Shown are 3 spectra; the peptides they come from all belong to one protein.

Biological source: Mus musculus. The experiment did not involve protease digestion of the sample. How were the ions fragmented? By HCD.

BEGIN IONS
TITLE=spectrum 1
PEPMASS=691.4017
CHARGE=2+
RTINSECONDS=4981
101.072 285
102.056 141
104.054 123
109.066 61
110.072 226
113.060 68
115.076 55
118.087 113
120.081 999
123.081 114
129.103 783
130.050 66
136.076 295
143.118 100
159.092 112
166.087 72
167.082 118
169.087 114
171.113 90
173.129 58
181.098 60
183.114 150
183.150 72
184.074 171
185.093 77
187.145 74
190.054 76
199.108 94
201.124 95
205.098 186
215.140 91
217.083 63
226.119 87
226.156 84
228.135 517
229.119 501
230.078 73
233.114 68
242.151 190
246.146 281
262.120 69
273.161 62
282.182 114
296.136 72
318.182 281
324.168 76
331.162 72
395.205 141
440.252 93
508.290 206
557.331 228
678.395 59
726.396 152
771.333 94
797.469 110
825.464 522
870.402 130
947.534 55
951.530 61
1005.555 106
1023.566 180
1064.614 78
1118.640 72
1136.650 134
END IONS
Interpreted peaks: 118.09 y_1, 246.15 y_2, 557.33 y_5, 951.53 y_9, 1064.61 y_10, 205.10 b_2, 318.18 b_3, 726.40 b_7, 825.46 b_8, 1023.57 b_10, 1136.65 b_11, 228.14 y_2-H2O, 229.12 y_2-NH3, 1005.56 b_10-H2O, 1118.64 b_11-H2O, 797.47 a_8, 143.12 int(GI-CO), 171.11 int(GI), 181.10 int(PT-H2O), 187.15 int(TL-CO), 199.11 int(PT), 215.14 int(TL), 242.15 int(LQ), 296.14 int(ASH), 324.17 int(SHV), 395.21 int(ASHV), 440.25 int(PTLQ), 101.07 immonium Q, 110.07 immonium H, 120.08 immonium F
Top candidate: FGILASHVPTLQV
Match probability: 0.99

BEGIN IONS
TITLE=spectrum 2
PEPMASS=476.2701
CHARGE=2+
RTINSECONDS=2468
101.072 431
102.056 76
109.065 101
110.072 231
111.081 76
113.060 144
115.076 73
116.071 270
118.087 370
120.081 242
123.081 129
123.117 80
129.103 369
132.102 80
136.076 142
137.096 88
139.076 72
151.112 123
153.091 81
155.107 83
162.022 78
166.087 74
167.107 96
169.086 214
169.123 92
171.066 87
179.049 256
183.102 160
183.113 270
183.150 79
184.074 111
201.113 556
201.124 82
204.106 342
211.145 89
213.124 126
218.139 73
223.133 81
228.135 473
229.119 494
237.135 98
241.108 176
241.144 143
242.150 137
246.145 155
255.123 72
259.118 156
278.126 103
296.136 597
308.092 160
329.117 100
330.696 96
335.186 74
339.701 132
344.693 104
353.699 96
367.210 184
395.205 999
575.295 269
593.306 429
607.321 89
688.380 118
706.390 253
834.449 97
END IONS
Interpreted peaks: 118.09 y_1, 246.15 y_2, 296.14 b_3, 395.21 b_4, 593.31 b_6, 706.39 b_7, 353.70 b_7++, 834.45 b_8, 228.14 y_2-H2O, 229.12 y_2-NH3, 278.13 b_3-H2O, 575.30 b_6-H2O, 688.38 b_7-H2O, 344.69 b_7-H2O++, 367.21 a_4, 101.07 immonium Q, 110.07 immonium H
Top candidate: ASHVPTLQV
Match probability: 0.99

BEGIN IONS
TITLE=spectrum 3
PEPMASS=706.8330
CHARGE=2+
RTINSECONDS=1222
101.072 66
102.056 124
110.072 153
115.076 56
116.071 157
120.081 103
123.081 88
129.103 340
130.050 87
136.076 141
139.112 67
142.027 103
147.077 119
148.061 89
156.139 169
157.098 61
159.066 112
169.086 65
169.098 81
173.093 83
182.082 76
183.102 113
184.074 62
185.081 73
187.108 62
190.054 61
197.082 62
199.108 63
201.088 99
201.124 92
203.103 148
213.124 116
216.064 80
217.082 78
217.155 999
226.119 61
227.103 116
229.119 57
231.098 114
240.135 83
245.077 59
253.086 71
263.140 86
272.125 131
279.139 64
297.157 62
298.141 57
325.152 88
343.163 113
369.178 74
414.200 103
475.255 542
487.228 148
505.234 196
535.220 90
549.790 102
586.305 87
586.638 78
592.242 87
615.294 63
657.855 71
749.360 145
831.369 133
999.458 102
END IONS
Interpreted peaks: 253.09 y_2, 535.22 y_5, 592.24 y_6, 831.37 y_9, 999.46 y_11, 201.09 b_2, 272.13 b_3, 343.16 b_4, 414.20 b_5, 325.15 b_4-H2O, 102.06 a_1, 173.09 a_2, 101.07 immonium Q
Top candidate: EAAAAPAPAAGPGQM(+15.99)S
Match probability: 0.99

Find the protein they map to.
ATP synthase F(1) complex subunit delta, mitochondrial (Atp5f1d, Q9D3D9).

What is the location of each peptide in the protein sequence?
EAAAAPAPAAGPGQMS (24-39), FGILASHVPTLQV (67-79), ASHVPTLQV (71-79).

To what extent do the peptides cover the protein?
17% of the sequence (29 out of 168 residues).